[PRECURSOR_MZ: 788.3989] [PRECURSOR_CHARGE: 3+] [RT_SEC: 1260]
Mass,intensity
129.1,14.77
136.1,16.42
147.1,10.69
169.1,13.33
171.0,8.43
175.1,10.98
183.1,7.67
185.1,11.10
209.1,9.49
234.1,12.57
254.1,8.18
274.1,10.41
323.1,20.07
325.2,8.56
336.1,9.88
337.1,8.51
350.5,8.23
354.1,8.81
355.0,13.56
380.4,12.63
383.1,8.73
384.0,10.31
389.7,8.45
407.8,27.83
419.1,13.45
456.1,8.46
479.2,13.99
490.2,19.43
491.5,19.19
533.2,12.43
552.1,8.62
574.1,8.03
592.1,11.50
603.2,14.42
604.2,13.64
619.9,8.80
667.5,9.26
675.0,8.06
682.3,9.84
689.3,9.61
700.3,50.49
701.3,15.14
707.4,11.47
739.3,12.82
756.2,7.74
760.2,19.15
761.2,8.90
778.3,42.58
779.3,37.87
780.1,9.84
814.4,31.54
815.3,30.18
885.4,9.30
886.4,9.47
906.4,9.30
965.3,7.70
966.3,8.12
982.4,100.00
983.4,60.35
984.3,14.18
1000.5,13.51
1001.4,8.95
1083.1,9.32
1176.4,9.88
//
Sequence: HANPLSSAPSSSGSTPAPLNAPFR
Chance of being right: 0.99
Competing matches: n/a
Theoretical neutral mass: 2362.1666 Da | Error: +3.5 ppm | Explained intensity: 52% | Backbone bonds with an ion: 12 of 23 | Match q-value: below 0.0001 | Neutral mass: 2362.175 Da | Order not fixed by the main ion series: H1-A2, P4-L5, P9-T15, P18-L19, P22-F23
Matched peaks: 982.4: y_9, 983.4: y_9 iso1, 700.3: y_6-NH3, 778.3: b_8, 814.4: y_7, 407.8: y_7++, 323.1: b_3, 490.2: y_4, 760.2: b_8-H2O, 603.2: b_6-NH3, 604.2: y_5, 419.1: y_3, 533.2: b_5, 707.4: b_7, 175.1: y_1, 682.3: b_15-H2O++, 689.3: b_7-H2O, 209.1: b_2, 885.4: y_8, 761.2: b_8-H2O iso1, 354.1: b_7++, 389.7: b_8++, 965.3: y_9-NH3

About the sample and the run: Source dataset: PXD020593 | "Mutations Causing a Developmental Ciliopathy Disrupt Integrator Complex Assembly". Organisms in this study: Drosophila melanogaster and Homo sapiens. Recorded for this sample: strain: S2. Protein cleavage by trypsin. Data were collected on Orbitrap Fusion. Fragments were measured at unit resolution, so match them within 0.5 m/z.